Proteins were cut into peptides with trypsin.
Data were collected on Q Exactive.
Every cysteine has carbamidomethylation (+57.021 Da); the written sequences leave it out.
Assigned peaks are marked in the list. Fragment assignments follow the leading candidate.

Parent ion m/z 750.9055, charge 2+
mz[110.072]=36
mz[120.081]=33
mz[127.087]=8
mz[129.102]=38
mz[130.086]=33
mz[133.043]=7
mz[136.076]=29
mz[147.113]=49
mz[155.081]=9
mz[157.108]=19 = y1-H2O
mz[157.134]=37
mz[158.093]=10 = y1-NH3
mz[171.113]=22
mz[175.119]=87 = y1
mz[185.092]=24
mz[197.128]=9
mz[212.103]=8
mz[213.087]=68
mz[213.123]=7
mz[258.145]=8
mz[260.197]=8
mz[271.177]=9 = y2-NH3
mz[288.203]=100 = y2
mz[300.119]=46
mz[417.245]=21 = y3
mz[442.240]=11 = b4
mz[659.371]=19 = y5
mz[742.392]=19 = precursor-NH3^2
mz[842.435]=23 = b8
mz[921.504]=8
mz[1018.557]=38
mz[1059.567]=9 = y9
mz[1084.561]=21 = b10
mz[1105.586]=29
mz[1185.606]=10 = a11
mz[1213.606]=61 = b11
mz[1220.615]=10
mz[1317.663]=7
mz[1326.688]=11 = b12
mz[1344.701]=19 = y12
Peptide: RVGEIASELEELR
How sure: near certain, 99%
Mods: none | Formula: C63H109N19O23 | Theoretical neutral mass: 1499.7944 Da | Matched intensity: 44% | Measured neutral mass: 1499.796 Da